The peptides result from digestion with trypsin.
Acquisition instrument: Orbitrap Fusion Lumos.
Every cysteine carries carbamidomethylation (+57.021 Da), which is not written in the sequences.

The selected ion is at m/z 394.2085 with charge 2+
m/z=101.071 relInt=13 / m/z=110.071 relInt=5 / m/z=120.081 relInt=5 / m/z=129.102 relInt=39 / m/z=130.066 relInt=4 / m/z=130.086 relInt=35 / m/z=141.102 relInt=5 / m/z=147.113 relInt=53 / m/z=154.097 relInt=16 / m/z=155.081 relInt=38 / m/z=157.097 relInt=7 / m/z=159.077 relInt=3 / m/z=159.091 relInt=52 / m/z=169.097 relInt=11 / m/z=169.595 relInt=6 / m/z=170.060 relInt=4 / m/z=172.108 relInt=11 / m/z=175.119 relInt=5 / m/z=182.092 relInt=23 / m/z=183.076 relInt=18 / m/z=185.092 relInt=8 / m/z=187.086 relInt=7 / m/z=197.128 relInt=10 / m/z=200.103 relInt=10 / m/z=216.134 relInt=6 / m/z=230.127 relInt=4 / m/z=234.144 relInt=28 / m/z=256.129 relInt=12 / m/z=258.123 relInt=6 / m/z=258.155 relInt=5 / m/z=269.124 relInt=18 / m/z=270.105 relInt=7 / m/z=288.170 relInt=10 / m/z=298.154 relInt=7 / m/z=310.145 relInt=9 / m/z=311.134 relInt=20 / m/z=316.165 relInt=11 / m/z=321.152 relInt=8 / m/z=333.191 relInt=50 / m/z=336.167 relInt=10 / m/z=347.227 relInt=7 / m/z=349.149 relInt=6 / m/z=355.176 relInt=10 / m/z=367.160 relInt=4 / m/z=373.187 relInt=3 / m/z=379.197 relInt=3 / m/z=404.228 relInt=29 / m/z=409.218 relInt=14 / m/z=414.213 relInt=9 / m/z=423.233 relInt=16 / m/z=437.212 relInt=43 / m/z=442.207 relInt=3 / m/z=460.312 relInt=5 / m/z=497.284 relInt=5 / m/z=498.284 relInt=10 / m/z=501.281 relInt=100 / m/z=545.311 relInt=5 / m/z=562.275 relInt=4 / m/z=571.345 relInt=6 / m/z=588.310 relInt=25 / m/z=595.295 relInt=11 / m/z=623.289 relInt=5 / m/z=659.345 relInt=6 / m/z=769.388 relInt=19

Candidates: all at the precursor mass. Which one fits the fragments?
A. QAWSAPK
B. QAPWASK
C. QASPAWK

C, namely QASPAWK. b and y ions matched: 4 for A, 5 for B and 7 for C.

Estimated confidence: high, 99%
Explained peaks: 501.28 y4+; 147.11 y1+; 159.09 imm(W); 333.19 y2+; 437.21 b5-H2O+; 129.10 y1-H2O+; 130.09 y1-NH3+; 404.23 y3+; 588.31 y5+; 182.09 b2-H2O+; 183.08 b2-NH3+; 269.12 b3-H2O+; 101.07 a1+; 256.13 internal-ASP; 172.11 a2+; 316.17 y2-NH3+; 169.10 internal-PA; 200.10 b2+; 355.18 internal-PAW; 185.09 internal-SP; 157.10 internal-SP-CO; 270.11 b3-NH3+; 659.35 y6+; 258.12 internal-AW; 141.10 internal-PA-CO; 623.29 b6-H2O+; 230.13 internal-AW-CO; 367.16 b4-NH3+; 159.08 internal-AS; 442.21 internal-SPAW